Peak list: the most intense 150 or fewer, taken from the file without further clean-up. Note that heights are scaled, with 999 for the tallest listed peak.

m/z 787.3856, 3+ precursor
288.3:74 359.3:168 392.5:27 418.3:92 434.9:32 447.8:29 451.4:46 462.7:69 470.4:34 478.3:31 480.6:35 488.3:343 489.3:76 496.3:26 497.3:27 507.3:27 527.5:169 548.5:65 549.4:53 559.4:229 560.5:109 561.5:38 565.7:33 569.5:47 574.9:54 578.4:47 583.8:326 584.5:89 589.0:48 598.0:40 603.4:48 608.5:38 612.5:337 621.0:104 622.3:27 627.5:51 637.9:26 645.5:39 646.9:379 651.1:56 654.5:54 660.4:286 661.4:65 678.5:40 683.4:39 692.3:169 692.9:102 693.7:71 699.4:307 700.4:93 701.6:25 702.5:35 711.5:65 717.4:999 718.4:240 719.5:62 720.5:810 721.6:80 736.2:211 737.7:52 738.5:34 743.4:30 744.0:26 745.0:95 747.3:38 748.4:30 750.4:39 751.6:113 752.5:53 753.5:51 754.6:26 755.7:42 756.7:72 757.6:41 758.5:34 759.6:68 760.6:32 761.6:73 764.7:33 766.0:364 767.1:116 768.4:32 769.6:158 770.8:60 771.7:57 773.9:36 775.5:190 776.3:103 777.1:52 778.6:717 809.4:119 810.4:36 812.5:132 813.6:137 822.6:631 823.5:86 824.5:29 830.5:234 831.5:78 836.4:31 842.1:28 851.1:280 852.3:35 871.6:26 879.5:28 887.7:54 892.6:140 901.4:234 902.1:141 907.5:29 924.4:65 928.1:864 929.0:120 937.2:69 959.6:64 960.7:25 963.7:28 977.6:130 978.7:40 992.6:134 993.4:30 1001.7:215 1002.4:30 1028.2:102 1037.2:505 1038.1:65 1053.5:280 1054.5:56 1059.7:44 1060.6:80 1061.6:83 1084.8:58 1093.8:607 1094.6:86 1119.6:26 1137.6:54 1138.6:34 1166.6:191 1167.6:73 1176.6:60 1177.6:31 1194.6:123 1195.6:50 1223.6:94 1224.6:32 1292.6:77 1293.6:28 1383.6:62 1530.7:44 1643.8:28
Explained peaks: 288.3 y2, 359.3 y3, 488.3 y4, 559.4 y5, 660.4 y6, 717.4 y7, 830.5 y8, 977.6 y9, 1137.6 y10, 1194.6 y11, 654.5 y12 2+, 418.3 b1, 578.4 b2, 738.5 b3, 809.4 b4, 924.4 b5, 1053.5 b6, 527.5 b6 2+, 1166.6 b7, 583.8 b7 2+, 1223.6 b8, 612.5 b8 2+, 1383.6 b9, 692.3 b9 2+, 1530.7 b10, 766.0 b10 2+, 1643.8 b11, 822.6 b11 2+, 851.1 b12 2+, 901.4 b13 2+, 1001.7 b15 2+, 1037.2 b16 2+, 1093.8 b17 2+, 699.4 y7-H2O, 928.1 b14-H2O 2+, 992.6 b15-H2O 2+, 1028.2 b16-H2O 2+, 813.6 b11-H2O 2+ or y8-NH3, 560.5 y5 13C, 661.4 y6 13C, 718.4 y7 13C, 810.4 b4 13C, 831.5 y8 13C, 978.7 y9 13C, 1054.5 b6 13C, 1167.6 b7 13C, 1224.6 b8 13C
Candidate: (tmtpro)-IC(cam)C(cam)ADELGC(cam)FLGTAEALR
Confidence: secure
Other possibilities: none in contention
Calculated mass: 2359.1295 Da | Bonds covered: 17 of 17 | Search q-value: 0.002 | Protein match: Vasopressin-neurophysin 2-copeptin (Avp, P01186) | Species: Rattus norvegicus | Observed mass: 2359.135 Da | Peptide ends: one end was not made by the enzyme | Order not shown by the fragments: none

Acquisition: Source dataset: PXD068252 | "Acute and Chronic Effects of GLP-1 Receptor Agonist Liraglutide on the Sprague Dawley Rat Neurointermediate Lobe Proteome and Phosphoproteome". Organism(s): Rattus norvegicus. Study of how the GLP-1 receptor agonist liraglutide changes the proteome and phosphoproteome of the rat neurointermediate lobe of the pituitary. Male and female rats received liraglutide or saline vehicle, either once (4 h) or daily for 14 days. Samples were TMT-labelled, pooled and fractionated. Conditions of this sample: material: neurointermediate lobe of pituitary; strain: Sprague Dawley; fraction: 10. Enzyme used for proteolysis: trypsin. Measured on Orbitrap Fusion Lumos (CID). Low-resolution MS/MS; allow 0.5 m/z on fragment masses.